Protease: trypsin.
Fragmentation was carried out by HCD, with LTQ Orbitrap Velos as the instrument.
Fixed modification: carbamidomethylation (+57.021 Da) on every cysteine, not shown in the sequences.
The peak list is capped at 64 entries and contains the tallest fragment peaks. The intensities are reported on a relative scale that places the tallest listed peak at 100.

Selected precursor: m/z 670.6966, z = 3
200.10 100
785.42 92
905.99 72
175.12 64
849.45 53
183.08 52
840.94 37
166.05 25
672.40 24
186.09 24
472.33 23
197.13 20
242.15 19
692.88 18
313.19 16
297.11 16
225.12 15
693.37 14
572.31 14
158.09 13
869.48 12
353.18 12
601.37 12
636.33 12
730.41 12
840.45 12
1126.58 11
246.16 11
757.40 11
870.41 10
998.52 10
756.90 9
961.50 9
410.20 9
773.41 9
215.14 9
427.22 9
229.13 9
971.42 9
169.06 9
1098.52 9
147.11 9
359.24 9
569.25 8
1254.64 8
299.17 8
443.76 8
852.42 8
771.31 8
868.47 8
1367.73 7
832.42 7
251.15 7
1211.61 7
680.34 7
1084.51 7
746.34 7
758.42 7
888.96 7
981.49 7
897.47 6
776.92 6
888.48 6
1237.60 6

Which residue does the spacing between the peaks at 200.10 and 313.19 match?
Taking the difference yields 113.09, in agreement with leucine or isoleucine (L/I), residue mass 113.08.

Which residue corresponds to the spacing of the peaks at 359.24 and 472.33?
The step is 113.09; leucine or isoleucine (L/I) has residue mass 113.08 and matches it.

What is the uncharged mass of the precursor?
2009.068 Da, calculated as (m/z − 1.00728) × 3.

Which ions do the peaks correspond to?
158.09,y1-NH3
175.12,y1
183.08,b2-NH3
186.09,internal-QG
200.10,b2
229.13,y2-NH3
242.15,internal-QL
246.16,y2
299.17,internal-LQG
313.19,b3
359.24,y3
443.76,y7++
472.33,y4
572.31,y9++
601.37,y5
636.33,y10++
692.88,y11++
730.41,y6
756.90,y12++
757.40,y12++ iso1
776.92,y13-NH3++
785.42,y13++
840.45,y14-H2O++
840.94,y14-NH3++
849.45,y14++
869.48,y7-NH3
897.47,y15-NH3++
905.99,y15++
961.50,y16-NH3++
998.52,y8-NH3
1126.58,y9-NH3
1254.64,y10-NH3
1367.73,y11-NH3

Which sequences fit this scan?
AQLQGQLQQEREELLAR - confident, 99%
Likely also present: VGVLTVSDSCFR, charge 2, m/z 670.34; its peaks: y4 569.25, y6 771.31, y8 971.42, y9 1084.51